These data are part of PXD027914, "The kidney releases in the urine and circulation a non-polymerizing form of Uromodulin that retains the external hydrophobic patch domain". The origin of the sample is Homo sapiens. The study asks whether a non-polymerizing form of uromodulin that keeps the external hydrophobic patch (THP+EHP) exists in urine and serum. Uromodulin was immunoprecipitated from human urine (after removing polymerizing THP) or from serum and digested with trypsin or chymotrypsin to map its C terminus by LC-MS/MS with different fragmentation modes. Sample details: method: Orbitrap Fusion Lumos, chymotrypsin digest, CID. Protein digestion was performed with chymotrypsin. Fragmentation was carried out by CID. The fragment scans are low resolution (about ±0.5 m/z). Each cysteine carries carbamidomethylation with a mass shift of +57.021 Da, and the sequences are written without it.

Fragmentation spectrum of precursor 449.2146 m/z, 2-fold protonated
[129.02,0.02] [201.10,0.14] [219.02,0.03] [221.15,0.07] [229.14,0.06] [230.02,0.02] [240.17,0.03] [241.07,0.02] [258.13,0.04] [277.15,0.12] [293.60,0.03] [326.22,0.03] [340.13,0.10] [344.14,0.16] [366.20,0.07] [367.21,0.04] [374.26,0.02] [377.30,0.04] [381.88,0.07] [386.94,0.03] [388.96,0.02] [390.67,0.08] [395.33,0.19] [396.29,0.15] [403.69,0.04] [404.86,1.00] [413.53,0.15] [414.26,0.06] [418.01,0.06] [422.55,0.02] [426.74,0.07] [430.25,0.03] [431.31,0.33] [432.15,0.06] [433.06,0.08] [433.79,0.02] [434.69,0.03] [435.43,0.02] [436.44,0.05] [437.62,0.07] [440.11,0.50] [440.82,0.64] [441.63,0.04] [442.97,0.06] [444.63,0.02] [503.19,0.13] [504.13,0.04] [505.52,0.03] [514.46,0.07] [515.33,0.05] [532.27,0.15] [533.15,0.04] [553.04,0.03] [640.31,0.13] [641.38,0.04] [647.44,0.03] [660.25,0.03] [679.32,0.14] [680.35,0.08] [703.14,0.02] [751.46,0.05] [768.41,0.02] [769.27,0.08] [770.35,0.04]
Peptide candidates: {"KEHHFEA": "99%"}
Modifications: none
Formula: C40H56N12O12
Calculated monoisotopic mass: 896.4141 Da
Error: +0.6 ppm
Matched intensity: 47%
Cleavages seen: 6 of 6
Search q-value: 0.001
From protein: Aflatoxin B1 aldehyde reductase member 2 (AKR7A2, O43488)
Species: Homo sapiens
Measured neutral mass: 896.415 Da
Peak assignments: {"219.02": "y2", "366.20": "y3", "503.19": "y4", "640.31": "y5", "769.27": "y6", "258.13": "b2", "395.33": "b3", "532.27": "b4", "679.32": "b5", "340.13": "b5++", "404.86": "b6++", "201.10": "y2-H2O", "240.17": "b2-H2O", "440.11": "p-H2O++", "504.13": "y4 iso1", "533.15": "b4 iso1", "641.38": "y5 iso1", "770.35": "y6 iso1"}